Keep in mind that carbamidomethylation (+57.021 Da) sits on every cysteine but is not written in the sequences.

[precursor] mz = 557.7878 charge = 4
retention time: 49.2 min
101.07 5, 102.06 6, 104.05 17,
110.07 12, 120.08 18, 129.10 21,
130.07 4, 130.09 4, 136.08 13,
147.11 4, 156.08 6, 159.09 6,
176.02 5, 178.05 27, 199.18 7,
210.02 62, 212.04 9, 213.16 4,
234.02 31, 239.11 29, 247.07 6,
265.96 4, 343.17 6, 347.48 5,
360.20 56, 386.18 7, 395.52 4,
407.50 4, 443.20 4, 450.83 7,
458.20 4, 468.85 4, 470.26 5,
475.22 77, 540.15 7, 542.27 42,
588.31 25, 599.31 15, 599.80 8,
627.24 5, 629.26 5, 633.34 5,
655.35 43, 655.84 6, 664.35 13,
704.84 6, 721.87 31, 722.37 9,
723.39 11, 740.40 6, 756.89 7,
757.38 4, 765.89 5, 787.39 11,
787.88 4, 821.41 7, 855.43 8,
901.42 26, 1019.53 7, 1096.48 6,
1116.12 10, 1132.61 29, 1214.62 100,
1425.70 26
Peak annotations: 1214.62 [y11], 475.22 [y4], 360.20 [y3], 655.35 [b6], 542.27 [b5], 721.87 [y13^2+], 239.11 [b2], 901.42 [b8], 588.31 [y5], 120.08 [imm(F)], 104.05 [imm(M)], 664.35 [y12^2+], 110.07 [imm(H)], 787.39 [y14^2+], 756.89 [b14^2+], 386.18 [b3], 343.17 [y3-NH3], 655.84 [y12-NH3^2+], 247.07 [internal MD], 101.07 [imm(Q)], 213.16 [internal VL], 458.20 [y4-NH3], 443.20 [b4]
First choice: THFGVLMDLPRSASQLDARN
Confidence: firm
Close rivals: nothing close
Mods: none | Elemental formula: C95H154N30O30S | Calculated mass: 2227.1168 Da | Intensity explained: 56% | Cleavages seen: 12 of 19 | Organism: Homo sapiens | Neutral mass: 2227.122 Da | Residues whose order the peaks leave open: T1-H2, P10-S14, A18-N20

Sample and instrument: The material is from Homo sapiens. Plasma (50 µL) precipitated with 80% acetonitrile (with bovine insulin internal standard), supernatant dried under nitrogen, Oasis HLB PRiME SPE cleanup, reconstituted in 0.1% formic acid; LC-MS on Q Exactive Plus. Experimental condition: material: blood plasma; extract: acetonitrile precipitation and HLB solid-phase extraction (peptides). Prep note: protease digestion skipped.